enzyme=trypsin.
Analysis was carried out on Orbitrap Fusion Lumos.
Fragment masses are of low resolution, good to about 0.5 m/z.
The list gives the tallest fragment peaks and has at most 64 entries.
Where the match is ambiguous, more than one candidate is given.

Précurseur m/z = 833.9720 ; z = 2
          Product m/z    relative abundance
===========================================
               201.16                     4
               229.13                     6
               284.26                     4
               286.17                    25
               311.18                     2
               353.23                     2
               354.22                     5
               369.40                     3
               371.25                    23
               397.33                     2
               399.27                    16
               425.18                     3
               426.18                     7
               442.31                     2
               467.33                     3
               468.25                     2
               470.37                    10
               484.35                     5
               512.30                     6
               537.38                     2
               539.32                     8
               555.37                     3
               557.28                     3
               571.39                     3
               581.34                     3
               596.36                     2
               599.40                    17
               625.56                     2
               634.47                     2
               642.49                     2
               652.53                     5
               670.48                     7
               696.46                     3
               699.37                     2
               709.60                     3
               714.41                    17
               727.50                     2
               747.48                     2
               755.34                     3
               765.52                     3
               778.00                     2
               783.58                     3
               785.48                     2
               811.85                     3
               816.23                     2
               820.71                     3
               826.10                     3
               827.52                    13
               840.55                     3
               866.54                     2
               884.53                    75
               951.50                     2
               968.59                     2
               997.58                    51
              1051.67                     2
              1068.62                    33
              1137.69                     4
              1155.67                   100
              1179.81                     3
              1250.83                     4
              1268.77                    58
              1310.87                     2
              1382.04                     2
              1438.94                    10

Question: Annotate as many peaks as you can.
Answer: 371.25 -> y3 +PVR, 470.37 -> y4 +V, 714.41 -> y6 +DE, 827.52 -> y7 +I, 884.53 -> y8 +G, 997.58 -> y9 +L, 1068.62 -> y10 +A, 1155.67 -> y11 +S, 1268.77 -> y12 +L, 1438.94 -> y14 +GL, 229.13 -> b2 +DI, 286.17 -> b3 +G, 399.27 -> b4 +L, 512.30 -> b5 +L, 670.48 -> b7 +SA, 783.58 -> b8 +L, 840.55 -> b9 +G, 353.23 -> y3-H2O, 354.22 -> y3-NH3, 696.46 -> y6-H2O, 866.54 -> y8-H2O, 1137.69 -> y11-H2O, 1250.83 -> y12-H2O, 652.53 -> b7-H2O, 765.52 -> b8-H2O, 201.16 -> a2, 484.35 -> a5, 571.39 -> a6, 642.49 -> a7, 599.40 -> y5 or b6

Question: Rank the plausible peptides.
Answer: DIGLLSALGIDEVPVR 99%

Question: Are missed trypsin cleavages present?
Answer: It has none.

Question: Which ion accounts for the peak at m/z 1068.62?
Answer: For m/z 1068.62, the assignment is y10: the last 10 residues (ALGIDEVPVR), charge 1+.